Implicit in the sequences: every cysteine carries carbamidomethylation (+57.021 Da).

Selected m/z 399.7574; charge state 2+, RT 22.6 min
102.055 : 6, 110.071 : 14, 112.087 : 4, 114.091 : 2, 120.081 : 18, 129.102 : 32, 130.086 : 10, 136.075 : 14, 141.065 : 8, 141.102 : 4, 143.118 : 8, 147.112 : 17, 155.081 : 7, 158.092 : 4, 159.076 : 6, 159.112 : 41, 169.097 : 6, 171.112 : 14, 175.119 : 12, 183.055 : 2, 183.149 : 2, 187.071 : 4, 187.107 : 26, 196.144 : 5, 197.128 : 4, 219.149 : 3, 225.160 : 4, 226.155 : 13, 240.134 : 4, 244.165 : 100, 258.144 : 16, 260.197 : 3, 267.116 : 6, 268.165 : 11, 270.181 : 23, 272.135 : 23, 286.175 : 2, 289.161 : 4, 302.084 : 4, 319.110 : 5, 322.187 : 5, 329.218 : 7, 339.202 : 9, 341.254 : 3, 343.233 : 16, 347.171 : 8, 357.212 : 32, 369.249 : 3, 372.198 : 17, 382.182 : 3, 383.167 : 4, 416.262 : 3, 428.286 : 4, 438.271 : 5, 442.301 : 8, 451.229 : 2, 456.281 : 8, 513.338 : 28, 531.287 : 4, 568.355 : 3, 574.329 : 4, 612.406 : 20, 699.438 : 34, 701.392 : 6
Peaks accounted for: 147.112 (y1 +K), 244.165 (y2 +P), 343.233 (y3 +V), 442.301 (y4 +V), 513.338 (y5 +A), 612.406 (y6 +V), 699.438 (y7 +S), 187.107 (b2 +VS), 286.175 (b3 +V), 357.212 (b4 +A), 456.281 (b5 +V), 129.102 (y1-H2O), 130.086 (y1-NH3), 226.155 (y2-H2O), 169.097 (b2-H2O), 268.165 (b3-H2O), 339.202 (b4-H2O), 438.271 (b5-H2O), 159.112 (a2), 329.218 (a4), 428.286 (a5), 143.118 (int. VA-CO), 171.112 (int. VA), 197.128 (int. VP), 240.134 (int. SVA-H2O), 258.144 (int. SVA), 270.181 (int. VAV), 369.249 (int. VAVV)
Plausible peptides: {"VSVAVVPK": 0.99}
Precursor error: -1.1 ppm
Matched intensity: 69%
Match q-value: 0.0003
Protein match: Inositol 1,4,5-triphosphate receptor associated 1 (IRAG1, Q9Y6F6)
Species: Homo sapiens
Precursor neutral mass: 797.500 Da
Order not shown by the fragments: none

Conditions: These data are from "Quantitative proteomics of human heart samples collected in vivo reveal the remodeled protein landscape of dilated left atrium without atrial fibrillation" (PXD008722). Species sampled: Homo sapiens. Tissue homogenized, TCA precipitated, reduced/alkylated, Lys-C/trypsin in-solution digest, C18 SepPak desalting, high-pH reversed-phase prefractionation into 12 fractions; nano-LC C18 1 h gradient, Q Exactive HF, positive ESI, data-dependent Top12 HCD. Sample details: material: right atrium biopsy; clinical group: mitral valve regurgitation; fraction: 11. Proteolysis was carried out with trypsin. Which fragmentation method? HCD.